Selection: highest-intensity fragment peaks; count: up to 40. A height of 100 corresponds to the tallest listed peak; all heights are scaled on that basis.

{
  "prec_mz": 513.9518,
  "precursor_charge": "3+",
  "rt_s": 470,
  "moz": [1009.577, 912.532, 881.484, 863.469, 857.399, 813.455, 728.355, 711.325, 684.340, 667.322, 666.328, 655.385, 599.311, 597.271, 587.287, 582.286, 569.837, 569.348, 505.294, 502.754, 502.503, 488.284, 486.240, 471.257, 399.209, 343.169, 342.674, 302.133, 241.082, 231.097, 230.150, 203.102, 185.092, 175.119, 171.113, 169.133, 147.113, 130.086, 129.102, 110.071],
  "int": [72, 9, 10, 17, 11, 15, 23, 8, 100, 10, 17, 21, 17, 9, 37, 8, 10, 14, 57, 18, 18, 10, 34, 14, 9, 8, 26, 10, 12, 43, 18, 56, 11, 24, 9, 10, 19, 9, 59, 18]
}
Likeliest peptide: TEATKPVAARPEAAK
Probability correct: 99%
Alternative assignments: none in contention
Mods: none
Chemical formula: C66H114N20O22
Precursor error: -5.2 ppm
Explained intensity: 43%
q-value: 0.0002
Protein match: Collagen type VI alpha 3 chain (COL6A3, A0AAA9TAB4)
Location: 2803-2817
Species: Bos taurus
Precursor neutral mass: 1538.834 Da
Fragment matches:
1009.577	y10
129.102	y1-H2O
505.294	y10^2+
203.102	a2
231.097	b2
655.385	y13^2+
147.113	y1
813.455	y8
569.348	y11^2+
302.133	b3
130.086	y1-NH3
912.532	y9

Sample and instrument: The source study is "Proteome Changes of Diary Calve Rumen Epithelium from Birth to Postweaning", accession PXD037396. The sample is from Bos taurus. Sample conditions: strain: Holstein; material: rumen epithelium. The digestion used trypsin. Measured on Q Exactive HF (HCD).